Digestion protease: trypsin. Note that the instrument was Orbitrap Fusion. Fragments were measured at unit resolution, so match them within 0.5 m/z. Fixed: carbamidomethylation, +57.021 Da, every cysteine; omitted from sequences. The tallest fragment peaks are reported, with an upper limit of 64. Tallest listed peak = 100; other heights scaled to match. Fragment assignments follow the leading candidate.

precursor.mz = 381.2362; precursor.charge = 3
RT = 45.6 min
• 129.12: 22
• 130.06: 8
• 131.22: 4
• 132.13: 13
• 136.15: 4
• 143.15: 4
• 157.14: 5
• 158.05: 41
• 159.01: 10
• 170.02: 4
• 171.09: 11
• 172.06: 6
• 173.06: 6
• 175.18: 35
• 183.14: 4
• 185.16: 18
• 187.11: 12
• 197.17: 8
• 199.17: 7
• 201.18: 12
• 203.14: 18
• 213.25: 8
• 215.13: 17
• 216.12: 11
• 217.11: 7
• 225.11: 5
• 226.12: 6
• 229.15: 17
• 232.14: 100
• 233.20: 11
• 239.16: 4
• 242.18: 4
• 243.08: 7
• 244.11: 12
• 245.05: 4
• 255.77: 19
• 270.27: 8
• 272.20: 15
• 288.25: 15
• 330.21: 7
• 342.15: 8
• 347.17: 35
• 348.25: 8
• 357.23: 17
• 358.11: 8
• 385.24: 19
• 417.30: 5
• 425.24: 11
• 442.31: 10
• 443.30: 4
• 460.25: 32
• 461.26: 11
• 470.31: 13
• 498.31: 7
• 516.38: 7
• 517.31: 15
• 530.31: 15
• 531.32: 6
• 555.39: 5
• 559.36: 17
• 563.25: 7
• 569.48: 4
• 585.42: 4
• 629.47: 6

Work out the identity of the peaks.
232.14 is y2 | 347.17 is y3 | 175.18 is y1 | 460.25 is y4 | 215.13 is y2-17 | 357.23 is b3 | 559.36 is y5 | 470.31 is b4 | 461.26 is y4 M+1 | 157.14 is y1-18 | 242.18 is b2

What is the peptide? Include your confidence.
- IKDLIVIDGR [0.99]

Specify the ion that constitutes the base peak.
m/z 232.14 is assigned as y2, that is, the last 2 residues (GR), charge 1+.

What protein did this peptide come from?
Acyl-CoA ligase FadD31 (MSMEI_4769, I7FR23), residues 517 to 526 (other genes whose proteins hold it: 1).